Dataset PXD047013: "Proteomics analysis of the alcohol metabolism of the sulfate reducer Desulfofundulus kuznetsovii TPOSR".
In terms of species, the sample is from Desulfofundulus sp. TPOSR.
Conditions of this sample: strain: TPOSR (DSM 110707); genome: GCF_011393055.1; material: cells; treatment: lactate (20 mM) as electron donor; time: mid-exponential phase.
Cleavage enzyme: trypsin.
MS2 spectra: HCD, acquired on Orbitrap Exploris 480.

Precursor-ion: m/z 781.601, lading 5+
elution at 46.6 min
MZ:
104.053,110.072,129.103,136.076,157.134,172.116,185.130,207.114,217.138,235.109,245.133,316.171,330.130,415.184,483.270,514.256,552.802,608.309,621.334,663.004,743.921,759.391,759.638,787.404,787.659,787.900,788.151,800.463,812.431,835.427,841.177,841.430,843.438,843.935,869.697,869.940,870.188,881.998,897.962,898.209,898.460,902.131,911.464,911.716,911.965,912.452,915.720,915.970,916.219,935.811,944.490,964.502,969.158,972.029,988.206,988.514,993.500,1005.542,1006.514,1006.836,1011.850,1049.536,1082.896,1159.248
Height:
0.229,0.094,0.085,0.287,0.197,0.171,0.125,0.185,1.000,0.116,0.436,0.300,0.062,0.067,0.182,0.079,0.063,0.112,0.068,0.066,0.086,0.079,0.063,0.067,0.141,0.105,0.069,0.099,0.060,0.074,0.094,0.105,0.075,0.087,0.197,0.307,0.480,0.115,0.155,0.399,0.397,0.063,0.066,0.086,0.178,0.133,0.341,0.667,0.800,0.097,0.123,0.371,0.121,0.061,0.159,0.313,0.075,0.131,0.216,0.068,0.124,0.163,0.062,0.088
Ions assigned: 483.270 -> y4+; 835.427 -> y7+; 552.802 -> y10++; 621.334 -> y11++; 843.438 -> y15++; 911.965 -> y16++; 608.309 -> y16+++; 993.500 -> y17++; 969.158 -> y25+++; 1011.850 -> y26+++; 1049.536 -> y27+++; 1159.248 -> y30+++; 245.133 -> b2+; 316.171 -> b3+; 988.514 -> y9-NH3+; 217.138 -> a2+; 330.130 -> int(DDV); 415.184 -> int(ALDD); 104.053 -> immonium M; 110.072 -> immonium H; 136.076 -> immonium Y; 843.935 -> y15++ isotope
ID: MLALDDVIQTTVKDEFVYHEMIAHVGLNTHPNPR [90%]
PTMs: none
Theoretical neutral mass: 3902.9448 Da
Explained intensity: 36%
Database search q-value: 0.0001
Precursor neutral mass: 3902.969 Da